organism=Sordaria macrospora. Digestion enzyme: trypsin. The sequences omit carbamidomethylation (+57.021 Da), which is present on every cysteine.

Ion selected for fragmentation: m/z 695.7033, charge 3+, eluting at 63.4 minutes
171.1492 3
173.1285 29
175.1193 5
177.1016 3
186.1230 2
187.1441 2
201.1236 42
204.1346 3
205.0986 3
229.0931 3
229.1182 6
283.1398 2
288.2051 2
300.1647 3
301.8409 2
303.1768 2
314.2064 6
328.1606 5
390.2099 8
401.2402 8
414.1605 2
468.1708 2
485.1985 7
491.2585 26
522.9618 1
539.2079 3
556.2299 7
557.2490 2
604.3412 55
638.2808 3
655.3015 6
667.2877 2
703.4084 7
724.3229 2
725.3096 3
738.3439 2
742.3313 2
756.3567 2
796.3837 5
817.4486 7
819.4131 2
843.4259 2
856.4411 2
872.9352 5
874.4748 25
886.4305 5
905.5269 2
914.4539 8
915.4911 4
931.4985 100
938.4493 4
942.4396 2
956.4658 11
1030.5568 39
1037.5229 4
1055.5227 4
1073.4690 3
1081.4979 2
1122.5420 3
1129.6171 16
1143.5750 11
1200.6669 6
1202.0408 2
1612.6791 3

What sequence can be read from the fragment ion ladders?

Precursor at m/z 695.7033 and 3+, hence neutral mass 2084.088 Da.

Starting from water plus a proton (19.018), the y series reads from the C-terminus:
y1 175.1193: +156.1015 = R
y2 303.1768: +128.0575 = Q
y3 390.2099: +87.0331 = S
y4 491.2585: +101.0486 = T
y5 604.3412: +113.0827 = L/I
y6 703.4084: +99.0672 = V
y7 817.4486: +114.0402 = N
y8 874.4748: +57.0262 = G
y9 931.4985: +57.0237 = G
y10 1030.5568: +99.0583 = V
y11 1129.6171: +99.0603 = V
y12 1200.6669: +71.0498 = A
MH+ - last y ion: 884.43 = residues left unassigned

For the b series, read from the N-terminus and start from a proton (1.007):
b2 201.1236: +200.1163 = maybe L/I + S, or T + V; order not shown
b3 314.2064: +113.0828 = L/I
b4 401.2402: +87.0338 = S
b(n) 956.4658: +555.2256 = residues left unassigned
b(n) 1055.5227: +99.0569 = V

Joining the ladders at b 401.2402 and y 1200.6669: 484.20 = residues left unassigned

Reading, N- to C-terminus: <gap 200.1163>LS<gap 484.20>AVVGGNVLTSQR (unresolved stretches are given as masses). Each L may be isoleucine.

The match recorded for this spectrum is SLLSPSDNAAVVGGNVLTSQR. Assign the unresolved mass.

The gap of 200.1163 is SL, calculated 200.116.
The gap of 484.20 is PSDNA, calculated 484.192.
The peptide's calculated mass is 2084.086 Da.

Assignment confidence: secure
Peak assignments:
173.1285 a2
175.1193 y1
201.1236 b2
229.0931 internal GGN
303.1768 y2
314.2064 b3
328.1606 internal VGGN
390.2099 y3
401.2402 b4
414.1605 internal PSDN
485.1985 internal PSDNA
491.2585 y4
604.3412 y5
703.4084 y6
796.3837 b8-H2O
817.4486 y7
874.4748 y8
914.4539 y9-NH3
931.4985 y9
938.4493 b10-H2O
956.4658 b10
1030.5568 y10
1037.5229 b11-H2O
1055.5227 b11
1129.6171 y11
1200.6669 y12